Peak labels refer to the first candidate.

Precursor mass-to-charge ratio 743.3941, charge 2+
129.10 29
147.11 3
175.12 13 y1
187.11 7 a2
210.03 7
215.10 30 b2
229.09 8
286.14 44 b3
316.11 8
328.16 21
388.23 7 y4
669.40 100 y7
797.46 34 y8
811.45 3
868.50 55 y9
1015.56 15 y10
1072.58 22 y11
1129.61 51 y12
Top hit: VDAAGGFAQPALAAAR
Assignment confidence: secure
Other contenders: -
Molecular formula: C65H104N20O20 | Bonds covered: 10 of 15 | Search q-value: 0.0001 | Order not fixed by the main ion series: V1-D2, P10-L12

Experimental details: Species: Pseudomonas putida KT2440. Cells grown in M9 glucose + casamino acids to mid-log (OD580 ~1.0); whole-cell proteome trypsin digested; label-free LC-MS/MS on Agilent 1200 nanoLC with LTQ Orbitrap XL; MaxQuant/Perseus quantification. Conditions of this sample: strain: PaW85 (KT2440 isogenic); material: whole cells; genotype: truA deletion; medium: M9 glucose + casamino acids; time: mid-log phase. Digestion of the proteins employed trypsin. MS instrument: LTQ Orbitrap XL.